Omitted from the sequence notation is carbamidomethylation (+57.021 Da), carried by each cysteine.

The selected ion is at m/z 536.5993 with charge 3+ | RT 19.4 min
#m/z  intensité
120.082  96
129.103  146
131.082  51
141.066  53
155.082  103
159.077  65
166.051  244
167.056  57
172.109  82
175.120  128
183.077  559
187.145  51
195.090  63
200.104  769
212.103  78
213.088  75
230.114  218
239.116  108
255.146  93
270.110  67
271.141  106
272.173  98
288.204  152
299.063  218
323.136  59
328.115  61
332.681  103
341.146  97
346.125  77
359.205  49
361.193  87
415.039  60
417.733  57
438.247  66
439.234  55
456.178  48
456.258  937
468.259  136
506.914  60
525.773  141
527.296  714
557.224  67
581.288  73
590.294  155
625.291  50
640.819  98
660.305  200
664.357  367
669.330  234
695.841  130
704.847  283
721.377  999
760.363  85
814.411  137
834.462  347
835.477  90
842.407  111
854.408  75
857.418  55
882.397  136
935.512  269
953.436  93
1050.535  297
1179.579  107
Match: AQAGTEDTLGHAPSPR
Est. probability: 0.99
Next best: n/a
Mods: none
Calculated monoisotopic mass: 1606.7699 Da
Precursor mass error: +3.8 ppm
Explained intensity: 78%
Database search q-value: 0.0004
Ions assigned: 175.120 y1 | 272.173 y2 | 359.205 y3 | 456.258 y4 | 527.296 y5 | 664.357 y6 | 332.681 y6++ | 721.377 y7 | 361.193 y7++ | 834.462 y8 | 417.733 y8++ | 935.512 y9 | 468.259 y9++ | 1050.535 y10 | 525.773 y10++ | 1179.579 y11 | 590.294 y11++ | 640.819 y12++ | 669.330 y13++ | 704.847 y14++ | 200.104 b2 | 271.141 b3 | 625.291 b13++ | 255.146 y2-NH3 | 438.247 y4-H2O | 439.234 y4-NH3 | 581.288 y11-H2O++ | 695.841 y14-H2O++ | 760.363 y15-NH3++ | 183.077 b2-NH3 | 660.305 b14-NH3++ | 172.109 a2 | 131.082 int GT-CO | 141.066 int GT-H2O | 159.077 int GT | 195.090 int GH | 212.103 int AGT-H2O | 230.114 int AGT | 328.115 int TED-H2O | 346.125 int TED

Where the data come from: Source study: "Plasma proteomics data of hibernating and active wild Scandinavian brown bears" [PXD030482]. The sample analysed here came from Ursus arctos arctos. The sample: material: blood plasma (EDTA); extract: 50K MWCO filter permeate. Proteins were proteolysed with trypsin. Which instrument and fragmentation? Q Exactive HF and HCD.